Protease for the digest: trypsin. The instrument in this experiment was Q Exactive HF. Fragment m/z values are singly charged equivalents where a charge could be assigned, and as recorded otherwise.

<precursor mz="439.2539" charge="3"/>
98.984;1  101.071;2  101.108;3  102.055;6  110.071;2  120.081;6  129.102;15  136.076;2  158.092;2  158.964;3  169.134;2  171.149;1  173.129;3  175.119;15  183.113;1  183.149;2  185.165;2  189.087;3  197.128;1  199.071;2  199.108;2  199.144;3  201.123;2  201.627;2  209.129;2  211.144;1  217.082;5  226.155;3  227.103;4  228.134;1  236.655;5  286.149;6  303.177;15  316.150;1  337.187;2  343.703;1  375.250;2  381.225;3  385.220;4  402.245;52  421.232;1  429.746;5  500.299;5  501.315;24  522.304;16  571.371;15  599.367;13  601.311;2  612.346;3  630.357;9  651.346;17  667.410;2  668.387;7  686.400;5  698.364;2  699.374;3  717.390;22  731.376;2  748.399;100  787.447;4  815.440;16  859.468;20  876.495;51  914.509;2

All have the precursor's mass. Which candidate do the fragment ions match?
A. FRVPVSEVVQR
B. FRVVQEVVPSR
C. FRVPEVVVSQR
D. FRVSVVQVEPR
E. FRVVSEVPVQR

A, namely FRVPVSEVVQR.

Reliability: very high
What each peak is: 402.245 -> y3; 501.315 -> y4; 717.390 -> y6; 815.440 -> b7; 175.119 -> y1; 303.177 -> y2; 571.371 -> a5; 599.367 -> b5; 630.357 -> y5; 668.387 -> b6-H2O; 286.149 -> y2-NH3; 102.055 -> imm E; 120.081 -> imm F; 500.299 -> b4; 686.400 -> b6; 787.447 -> a7; 385.220 -> y3-NH3; 699.374 -> y6-H2O; 612.346 -> y5-H2O; 201.627 -> y3^2; 914.509 -> b8; 375.250 -> a3; 158.092 -> y1-NH3; 101.071 -> imm Q; 316.150 -> VSE internal; 343.703 -> b6^2